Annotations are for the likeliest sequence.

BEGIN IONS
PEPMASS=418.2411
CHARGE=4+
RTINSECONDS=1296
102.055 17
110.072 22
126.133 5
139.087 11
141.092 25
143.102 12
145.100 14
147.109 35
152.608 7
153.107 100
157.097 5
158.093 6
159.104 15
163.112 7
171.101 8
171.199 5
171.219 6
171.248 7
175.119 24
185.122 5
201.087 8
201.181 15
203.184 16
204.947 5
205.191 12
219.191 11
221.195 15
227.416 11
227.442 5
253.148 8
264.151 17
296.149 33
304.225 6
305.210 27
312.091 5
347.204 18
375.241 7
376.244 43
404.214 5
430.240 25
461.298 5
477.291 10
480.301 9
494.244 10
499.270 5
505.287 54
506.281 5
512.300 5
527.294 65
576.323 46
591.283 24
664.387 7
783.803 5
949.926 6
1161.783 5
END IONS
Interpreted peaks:
- 102.06: imm. E
- 158.09: y1-NH3
- 175.12: y1
- 264.15: y5-CH4SO++
- 296.15: y5++
- 305.21: tag ion
- 347.20: y3
- 376.24: b1
- 430.24: y4-CH4SO
- 477.29: a2
- 480.30: y6-CH4SO++
- 494.24: y4
- 505.29: b2
- 512.30: y6++
- 527.29: y5-CH4SO
- 576.32: b3
- 591.28: y5
Proposed peptides: {"[+304.2054]-AEAAK[+304.2054]PM[+15.9949]ATR": "confident"}
Modified residues: an iTRAQ 8-plex tag on the N-terminus, an iTRAQ 8-plex tag on K5 and oxidation on M7
Elemental formula: C57[13C]14H124N20[15N]2O21S
Explained intensity: 49%
Observed mass: 1668.935 Da
Order taken from the database: A8-T9

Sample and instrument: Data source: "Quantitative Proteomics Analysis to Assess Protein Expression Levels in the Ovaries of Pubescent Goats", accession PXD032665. Organism of origin: Capra hircus. Digested with trypsin. Measurements were performed with Q Exactive HF as the instrument.